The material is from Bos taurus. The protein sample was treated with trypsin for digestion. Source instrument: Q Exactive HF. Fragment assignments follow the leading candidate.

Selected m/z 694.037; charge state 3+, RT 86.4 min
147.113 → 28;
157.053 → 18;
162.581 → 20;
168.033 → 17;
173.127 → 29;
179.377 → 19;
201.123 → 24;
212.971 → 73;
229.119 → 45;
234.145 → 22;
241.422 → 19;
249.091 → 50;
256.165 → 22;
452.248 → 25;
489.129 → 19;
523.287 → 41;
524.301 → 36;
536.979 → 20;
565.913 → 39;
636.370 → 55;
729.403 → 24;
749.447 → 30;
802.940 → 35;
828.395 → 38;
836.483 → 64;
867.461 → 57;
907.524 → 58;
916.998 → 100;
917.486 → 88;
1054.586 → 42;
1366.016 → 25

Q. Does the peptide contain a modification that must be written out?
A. None.

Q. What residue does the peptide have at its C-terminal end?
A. Lysine (K).

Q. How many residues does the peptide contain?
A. Length: 20 residues.

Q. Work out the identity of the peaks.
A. 147.11 -> y1 +K; 234.15 -> y2 +S; 452.25 -> y4 +AF; 523.29 -> y5 +A; 636.37 -> y6 +L; 749.45 -> y7 +I; 836.48 -> y8 +S; 907.52 -> y9 +A; 1054.59 -> y10 +F; 229.12 -> b2 +ID; 917.49 -> y18-H2O^2; 201.12 -> a2; 256.17 -> int(LAA)

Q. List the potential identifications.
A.
1. IDASQTPDVVFASILAAFSK | 99%

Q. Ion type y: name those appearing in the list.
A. y1, y2, y4, y5, y6, y7, y8, y9 and y10.

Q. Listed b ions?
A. b2.